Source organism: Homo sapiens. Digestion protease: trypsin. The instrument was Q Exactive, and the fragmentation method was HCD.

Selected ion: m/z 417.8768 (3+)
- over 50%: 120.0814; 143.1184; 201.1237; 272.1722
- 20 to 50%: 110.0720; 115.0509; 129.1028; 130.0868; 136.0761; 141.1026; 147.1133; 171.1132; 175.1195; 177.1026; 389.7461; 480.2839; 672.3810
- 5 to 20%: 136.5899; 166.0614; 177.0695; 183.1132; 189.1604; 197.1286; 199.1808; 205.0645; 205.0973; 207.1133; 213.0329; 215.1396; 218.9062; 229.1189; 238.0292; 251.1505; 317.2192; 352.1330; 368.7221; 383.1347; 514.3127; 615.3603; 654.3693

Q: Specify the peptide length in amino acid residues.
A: The peptide has 10 residues.

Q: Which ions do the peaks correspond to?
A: y1 +R at 175.1195; y2 +P at 272.1722; y2^2 at 136.5899; y3 +K[GG] at 514.3127; y4 +T at 615.3603; y5 +G at 672.3810; b2 +DL at 229.1189; y5-H2O at 654.3693; a2 at 201.1237; internal-M[Oxidation]GF at 352.1330; immonium F at 120.0814

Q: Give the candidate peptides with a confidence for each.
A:
- DLM[Oxidation]GFGTK[GG]PR | 99%